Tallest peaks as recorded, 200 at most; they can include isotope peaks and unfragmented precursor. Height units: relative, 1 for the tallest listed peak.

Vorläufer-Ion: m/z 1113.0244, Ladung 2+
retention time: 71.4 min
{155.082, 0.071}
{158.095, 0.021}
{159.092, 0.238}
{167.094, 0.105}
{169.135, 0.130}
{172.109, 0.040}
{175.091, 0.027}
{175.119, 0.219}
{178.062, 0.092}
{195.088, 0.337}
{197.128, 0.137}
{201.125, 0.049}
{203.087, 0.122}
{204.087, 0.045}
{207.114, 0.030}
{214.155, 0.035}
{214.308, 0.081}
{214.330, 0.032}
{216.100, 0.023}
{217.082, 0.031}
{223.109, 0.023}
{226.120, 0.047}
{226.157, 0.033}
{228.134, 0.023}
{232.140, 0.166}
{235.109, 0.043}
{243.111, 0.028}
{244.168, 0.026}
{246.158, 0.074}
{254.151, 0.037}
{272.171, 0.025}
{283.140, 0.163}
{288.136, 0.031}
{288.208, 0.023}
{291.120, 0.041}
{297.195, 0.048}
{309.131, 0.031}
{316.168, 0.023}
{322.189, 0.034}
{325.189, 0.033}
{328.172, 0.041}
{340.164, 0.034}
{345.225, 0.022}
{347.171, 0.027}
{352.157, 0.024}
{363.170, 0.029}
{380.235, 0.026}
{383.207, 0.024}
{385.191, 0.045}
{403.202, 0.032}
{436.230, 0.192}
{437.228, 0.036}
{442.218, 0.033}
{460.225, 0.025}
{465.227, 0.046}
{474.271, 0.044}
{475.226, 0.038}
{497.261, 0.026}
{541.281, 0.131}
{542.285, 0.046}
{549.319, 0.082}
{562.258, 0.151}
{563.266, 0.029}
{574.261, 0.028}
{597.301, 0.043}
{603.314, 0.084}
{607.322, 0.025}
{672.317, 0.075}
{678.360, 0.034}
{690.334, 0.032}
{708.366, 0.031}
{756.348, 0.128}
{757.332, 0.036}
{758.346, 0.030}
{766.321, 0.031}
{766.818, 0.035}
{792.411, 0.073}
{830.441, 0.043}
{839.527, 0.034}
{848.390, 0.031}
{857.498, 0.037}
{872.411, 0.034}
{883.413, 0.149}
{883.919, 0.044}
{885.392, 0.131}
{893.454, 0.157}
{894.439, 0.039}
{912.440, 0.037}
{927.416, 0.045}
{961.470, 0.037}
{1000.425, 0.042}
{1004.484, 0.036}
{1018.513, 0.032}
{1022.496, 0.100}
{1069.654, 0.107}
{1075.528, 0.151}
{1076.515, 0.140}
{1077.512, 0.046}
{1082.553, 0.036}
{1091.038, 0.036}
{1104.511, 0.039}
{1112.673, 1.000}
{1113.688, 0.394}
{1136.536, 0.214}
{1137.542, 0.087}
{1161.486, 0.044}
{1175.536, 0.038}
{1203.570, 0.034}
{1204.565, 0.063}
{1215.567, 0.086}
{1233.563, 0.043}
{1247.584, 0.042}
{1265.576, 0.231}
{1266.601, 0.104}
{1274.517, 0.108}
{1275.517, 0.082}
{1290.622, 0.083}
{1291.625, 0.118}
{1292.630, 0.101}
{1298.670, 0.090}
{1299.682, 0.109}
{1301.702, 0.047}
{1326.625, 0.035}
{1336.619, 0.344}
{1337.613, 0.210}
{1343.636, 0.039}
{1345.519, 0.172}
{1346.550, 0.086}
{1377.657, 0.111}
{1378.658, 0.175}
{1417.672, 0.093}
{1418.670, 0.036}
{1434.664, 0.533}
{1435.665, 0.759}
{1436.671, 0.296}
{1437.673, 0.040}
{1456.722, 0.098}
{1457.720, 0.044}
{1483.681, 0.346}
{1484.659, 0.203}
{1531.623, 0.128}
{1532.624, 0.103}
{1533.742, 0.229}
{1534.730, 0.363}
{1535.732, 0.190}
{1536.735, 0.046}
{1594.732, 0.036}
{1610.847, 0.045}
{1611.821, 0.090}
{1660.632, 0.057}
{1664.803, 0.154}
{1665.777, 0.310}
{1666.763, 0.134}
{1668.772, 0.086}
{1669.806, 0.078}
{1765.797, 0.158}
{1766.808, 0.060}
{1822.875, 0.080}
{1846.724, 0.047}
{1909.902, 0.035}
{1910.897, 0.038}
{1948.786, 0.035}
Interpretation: AMLSGPGQFAENETNEINFR (prob. 0.90)
Formula: C95H145N27O33S
Calculated monoisotopic mass: 2224.0219 Da
Error: +5.6 ppm
Protein's organism: Dreissena polymorpha
Precursor neutral mass: 2224.034 Da
Order not fixed by the main ion series: A1-M2, G7-Q8
Annotation: 158.10 (y1-NH3) | 175.09 (a2) | 175.12 (y1) | 203.09 (b2) | 283.14 (int. PGQ) | 316.17 (b3) | 322.19 (y2) | 340.16 (int. GPGQ) | 347.17 (int. QFA) | 385.19 (b4-H2O) | 403.20 (b4) | 436.23 (y3) | 442.22 (b5-H2O) | 460.23 (b5) | 549.32 (y4) | 678.36 (y5) | 792.41 (y6) | 872.41 (b9-NH3) | 883.41 (y15(2+)) | 883.92 (y15(2+) M+1) | 893.45 (y7) | 1004.48 (y8-H2O) | 1022.50 (y8) | 1104.51 (precursor-NH3(2+)) | 1136.54 (y9) | 1137.54 (y9 M+1) | 1203.57 (b12) | 1247.58 (y10-H2O) | 1265.58 (y10) | 1336.62 (y11) | 1337.61 (y11 M+1) | 1483.68 (y12) | 1594.73 (y13-NH3) | 1668.77 (y14) | 1765.80 (y15) | 1766.81 (y15 M+1) | 1822.88 (y16) | 1909.90 (y17) | 1910.90 (y17 M+1)

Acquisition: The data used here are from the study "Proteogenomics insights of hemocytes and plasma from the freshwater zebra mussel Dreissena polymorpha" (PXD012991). The specimen is from Dreissena polymorpha. The protease used was trypsin. The instrument in this experiment was Q Exactive.